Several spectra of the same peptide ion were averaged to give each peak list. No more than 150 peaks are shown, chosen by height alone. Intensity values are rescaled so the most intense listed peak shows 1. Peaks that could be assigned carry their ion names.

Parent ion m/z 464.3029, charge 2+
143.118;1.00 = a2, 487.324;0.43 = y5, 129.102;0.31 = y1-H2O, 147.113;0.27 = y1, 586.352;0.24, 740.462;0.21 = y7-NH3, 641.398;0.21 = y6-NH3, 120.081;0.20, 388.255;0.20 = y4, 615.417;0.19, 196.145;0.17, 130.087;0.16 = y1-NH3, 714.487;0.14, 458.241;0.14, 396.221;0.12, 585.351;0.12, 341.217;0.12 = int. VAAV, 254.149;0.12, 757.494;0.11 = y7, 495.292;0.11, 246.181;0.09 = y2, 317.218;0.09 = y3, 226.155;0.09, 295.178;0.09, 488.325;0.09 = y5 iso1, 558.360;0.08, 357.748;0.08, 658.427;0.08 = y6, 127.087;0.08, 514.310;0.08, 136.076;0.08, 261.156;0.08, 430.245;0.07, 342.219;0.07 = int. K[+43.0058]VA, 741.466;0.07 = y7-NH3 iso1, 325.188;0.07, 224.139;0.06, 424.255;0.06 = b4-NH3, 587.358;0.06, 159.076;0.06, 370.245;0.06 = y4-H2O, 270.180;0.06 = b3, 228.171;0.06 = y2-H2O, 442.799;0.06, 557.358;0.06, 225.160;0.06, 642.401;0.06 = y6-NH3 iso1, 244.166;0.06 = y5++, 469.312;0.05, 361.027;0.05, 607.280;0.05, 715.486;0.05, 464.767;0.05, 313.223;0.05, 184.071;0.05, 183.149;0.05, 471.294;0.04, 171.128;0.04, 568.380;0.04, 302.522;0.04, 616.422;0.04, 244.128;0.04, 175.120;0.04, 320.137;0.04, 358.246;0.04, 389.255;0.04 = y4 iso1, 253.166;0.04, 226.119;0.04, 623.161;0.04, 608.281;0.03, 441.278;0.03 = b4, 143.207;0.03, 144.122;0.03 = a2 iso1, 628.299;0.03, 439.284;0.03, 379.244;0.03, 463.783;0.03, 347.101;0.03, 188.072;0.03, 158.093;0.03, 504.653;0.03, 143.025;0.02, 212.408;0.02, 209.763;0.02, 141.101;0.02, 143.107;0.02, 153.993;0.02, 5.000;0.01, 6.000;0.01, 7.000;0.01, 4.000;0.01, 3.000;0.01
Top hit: GIVK[+43.0058]VAAVK
ID confidence: 0.80
Also possible: [+43.0058]-GIVKVAAVK, probability 0.20
Source protein: Chaperonin GroEL (groEL, P0A6F5)
Residues: 269-277
Taxon: Escherichia coli

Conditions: organism=Escherichia coli. Spectra were acquired by HCD fragmentation.